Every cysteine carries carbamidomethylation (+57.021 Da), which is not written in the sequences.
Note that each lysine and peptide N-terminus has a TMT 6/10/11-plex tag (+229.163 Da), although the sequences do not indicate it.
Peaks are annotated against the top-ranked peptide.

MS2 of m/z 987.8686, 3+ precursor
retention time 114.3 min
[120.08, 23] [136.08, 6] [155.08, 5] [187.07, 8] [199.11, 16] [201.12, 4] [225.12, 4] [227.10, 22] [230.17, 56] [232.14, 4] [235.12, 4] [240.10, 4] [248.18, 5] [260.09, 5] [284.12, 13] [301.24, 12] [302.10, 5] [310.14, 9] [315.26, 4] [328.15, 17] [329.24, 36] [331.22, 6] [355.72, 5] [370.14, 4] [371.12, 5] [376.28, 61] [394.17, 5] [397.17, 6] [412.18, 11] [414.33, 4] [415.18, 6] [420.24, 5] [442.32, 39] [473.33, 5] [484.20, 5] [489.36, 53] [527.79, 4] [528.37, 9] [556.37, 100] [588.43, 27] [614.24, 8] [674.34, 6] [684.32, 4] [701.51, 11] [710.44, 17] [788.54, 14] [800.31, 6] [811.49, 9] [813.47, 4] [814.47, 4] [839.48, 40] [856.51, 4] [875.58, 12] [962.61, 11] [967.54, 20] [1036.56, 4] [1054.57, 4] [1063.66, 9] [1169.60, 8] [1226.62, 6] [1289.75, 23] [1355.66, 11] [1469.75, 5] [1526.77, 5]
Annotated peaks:
376.28	y1
489.36	y2
588.43	y3
701.51	y4
788.54	y5
875.58	y6
962.61	y7
1063.66	y8
1289.75	y10
329.24	b1
442.32	b2
556.37	b3
710.44	b5
839.48	b6
967.54	b7
1054.57	b8
1169.60	b9
1226.62	b10
1355.66	b11
1036.56	b8-H2O
301.24	a1
414.33	a2
528.37	a3
811.49	a6
155.08	int. PG
187.07	int. GE
199.11	int. PE-CO
201.12	int. SL
227.10	int. PE
260.09	int. SDG
284.12	int. PGE
302.10	int. DGE
310.14	int. PET-H2O
328.15	int. PET
412.18	int. PGEQ
415.18	int. DGEL
614.24	int. PGEQSD
120.08	imm. F
230.17	tag ion
Ranked matches:
1. VINPGEQSDGELGFPETSSSLVLK, secure
PTMs: only the fixed ones
From protein: Protein prune homolog 2 (Prune2, Q52KR3)
Residues: 127-150
Species: Mus musculus

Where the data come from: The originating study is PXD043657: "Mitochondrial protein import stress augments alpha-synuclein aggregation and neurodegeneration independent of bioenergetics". The sample was obtained from Mus musculus. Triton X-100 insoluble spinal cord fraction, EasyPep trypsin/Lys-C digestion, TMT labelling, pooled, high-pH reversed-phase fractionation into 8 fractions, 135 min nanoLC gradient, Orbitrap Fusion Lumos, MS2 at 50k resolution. The sample: material: spinal cord, Triton X-100 insoluble fraction; extract: 0.5% Triton X-100 insoluble fraction. The proteins were cleaved with trypsin. The instrument in this experiment was Orbitrap Fusion Lumos.